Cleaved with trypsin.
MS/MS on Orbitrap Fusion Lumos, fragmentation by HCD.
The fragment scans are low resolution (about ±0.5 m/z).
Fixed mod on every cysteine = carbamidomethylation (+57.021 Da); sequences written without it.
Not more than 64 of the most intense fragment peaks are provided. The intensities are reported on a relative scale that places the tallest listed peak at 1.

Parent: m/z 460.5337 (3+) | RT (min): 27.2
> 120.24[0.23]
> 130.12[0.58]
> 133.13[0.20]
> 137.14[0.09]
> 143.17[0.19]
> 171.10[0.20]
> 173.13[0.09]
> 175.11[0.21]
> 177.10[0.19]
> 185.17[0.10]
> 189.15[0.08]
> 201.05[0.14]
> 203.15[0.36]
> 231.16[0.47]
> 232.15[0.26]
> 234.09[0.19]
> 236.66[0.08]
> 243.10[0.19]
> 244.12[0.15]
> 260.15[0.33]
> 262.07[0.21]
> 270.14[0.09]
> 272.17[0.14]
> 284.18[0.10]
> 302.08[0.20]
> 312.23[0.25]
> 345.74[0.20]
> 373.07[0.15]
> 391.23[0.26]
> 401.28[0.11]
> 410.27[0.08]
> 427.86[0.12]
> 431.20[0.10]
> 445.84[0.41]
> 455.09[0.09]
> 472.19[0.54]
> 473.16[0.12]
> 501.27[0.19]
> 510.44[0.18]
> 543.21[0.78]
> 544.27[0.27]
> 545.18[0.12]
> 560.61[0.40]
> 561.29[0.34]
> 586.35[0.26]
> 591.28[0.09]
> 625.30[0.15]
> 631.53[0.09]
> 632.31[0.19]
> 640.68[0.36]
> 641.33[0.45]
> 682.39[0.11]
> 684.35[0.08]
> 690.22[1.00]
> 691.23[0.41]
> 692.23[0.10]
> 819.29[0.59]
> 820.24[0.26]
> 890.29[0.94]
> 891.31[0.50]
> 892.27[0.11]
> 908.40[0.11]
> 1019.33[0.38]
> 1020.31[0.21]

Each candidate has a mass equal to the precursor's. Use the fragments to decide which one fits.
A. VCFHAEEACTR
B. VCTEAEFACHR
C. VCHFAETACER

Final answer: B, VCTEAEFACHR. For the b and y ions, the match counts are 8 for A, 19 for B and 8 for C.

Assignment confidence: high
Matched peaks: 175.11 y1+, 312.23 y2+, 472.19 y3+, 543.21 y4+, 231.16 y5+++, 819.29 y6+, 890.29 y7+, 445.84 y7++, 1019.33 y8+, 510.44 y8++, 560.61 y9++, 640.68 y10++, 260.15 b2+, 908.40 b8+, 272.17 y4++ or b5-H2O++, 345.74 y5++ or b6++, 690.22 y5+ or b6+, 120.24 immonium F, 473.16 y3+ iso1, 544.27 y4+ iso1, 820.24 y6+ iso1, 891.31 y7+ iso1, 1020.31 y8+ iso1